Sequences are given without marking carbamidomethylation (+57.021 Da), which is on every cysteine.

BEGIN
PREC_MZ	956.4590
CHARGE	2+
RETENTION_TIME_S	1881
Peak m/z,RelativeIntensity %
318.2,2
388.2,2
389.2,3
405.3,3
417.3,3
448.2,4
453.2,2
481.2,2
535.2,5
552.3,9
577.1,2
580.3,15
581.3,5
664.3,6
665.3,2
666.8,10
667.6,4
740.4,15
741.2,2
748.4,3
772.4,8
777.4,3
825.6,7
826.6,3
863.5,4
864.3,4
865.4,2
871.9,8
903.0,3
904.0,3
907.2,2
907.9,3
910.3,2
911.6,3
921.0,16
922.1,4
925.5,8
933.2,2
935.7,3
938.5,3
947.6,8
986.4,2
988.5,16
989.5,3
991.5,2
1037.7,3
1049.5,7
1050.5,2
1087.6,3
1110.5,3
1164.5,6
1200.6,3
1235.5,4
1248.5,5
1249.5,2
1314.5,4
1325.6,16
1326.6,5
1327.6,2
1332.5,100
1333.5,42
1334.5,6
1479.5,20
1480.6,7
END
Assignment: VYGLFPADQGSLSEDSAR (prob. 99%)
Modified residues: none
Chemical formula: C83H126N22O30
Calculated monoisotopic mass: 1910.9010 Da
Precursor mass error: +1.3 ppm
Share of listed intensity explained: 64%
Cleavages seen: 11 of 17
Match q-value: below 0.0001
Species: Eubacterium limosum
Peak annotations: 405.3 -> a4, 448.2 -> y4, 552.3 -> a5, 577.1 -> y5, 580.3 -> b5, 581.3 -> b5 isotope, 664.3 -> y6, 665.3 -> y6 isotope, 666.8 -> y13²⁺, 740.4 -> y14²⁺, 748.4 -> b7, 777.4 -> y7, 863.5 -> b8, 864.3 -> y8, 865.4 -> y8 isotope, 947.6 -> prec-H2O²⁺, 991.5 -> b9, 1049.5 -> y10, 1050.5 -> y10 isotope, 1164.5 -> y11, 1235.5 -> y12, 1248.5 -> b12, 1249.5 -> b12 isotope, 1314.5 -> y13-H2O, 1332.5 -> y13, 1333.5 -> y13 isotope, 1479.5 -> y14, 1480.6 -> y14 isotope

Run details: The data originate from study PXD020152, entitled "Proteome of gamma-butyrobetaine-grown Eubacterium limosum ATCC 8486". The sample material stems from Eubacterium limosum. Proteome of Eubacterium limosum grown on gamma-butyrobetaine to identify enzymes for its demethylation. Four biological replicate cultures were analyzed; comparison to lactate-grown cells comes from earlier datasets. The sample: strain: ATCC 8486; genome: CP019962.1; material: cells; treatment: gamma-butyrobetaine as growth substrate; dose: 50 mM; medium: defined anaerobic low salt medium. The peptides result from digestion with trypsin. These spectra were measured on Orbitrap Fusion. Low-resolution MS/MS; allow 0.5 m/z on fragment masses.